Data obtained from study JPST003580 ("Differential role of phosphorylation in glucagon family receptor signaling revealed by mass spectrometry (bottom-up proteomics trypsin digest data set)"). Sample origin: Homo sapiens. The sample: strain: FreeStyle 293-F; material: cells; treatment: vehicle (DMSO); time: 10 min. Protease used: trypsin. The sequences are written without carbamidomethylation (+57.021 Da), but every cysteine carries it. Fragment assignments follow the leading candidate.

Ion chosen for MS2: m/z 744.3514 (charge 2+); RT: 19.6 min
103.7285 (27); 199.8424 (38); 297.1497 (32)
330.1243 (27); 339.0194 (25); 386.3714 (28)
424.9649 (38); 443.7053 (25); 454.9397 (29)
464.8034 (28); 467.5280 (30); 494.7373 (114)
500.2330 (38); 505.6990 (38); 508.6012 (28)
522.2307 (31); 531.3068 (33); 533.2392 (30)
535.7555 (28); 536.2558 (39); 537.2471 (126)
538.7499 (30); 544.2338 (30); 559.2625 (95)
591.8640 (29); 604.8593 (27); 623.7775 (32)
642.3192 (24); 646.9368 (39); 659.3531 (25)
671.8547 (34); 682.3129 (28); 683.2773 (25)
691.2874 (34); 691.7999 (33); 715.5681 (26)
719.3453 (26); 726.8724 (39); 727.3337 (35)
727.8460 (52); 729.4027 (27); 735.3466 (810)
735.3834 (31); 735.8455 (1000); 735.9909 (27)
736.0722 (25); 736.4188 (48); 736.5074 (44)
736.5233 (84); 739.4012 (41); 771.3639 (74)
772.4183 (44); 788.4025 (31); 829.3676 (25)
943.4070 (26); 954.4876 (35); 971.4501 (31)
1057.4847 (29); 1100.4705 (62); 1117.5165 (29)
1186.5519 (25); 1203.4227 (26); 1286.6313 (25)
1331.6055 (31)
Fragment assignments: nothing assigned
Sequences that fit: unknown
Neutral mass: 1486.688 Da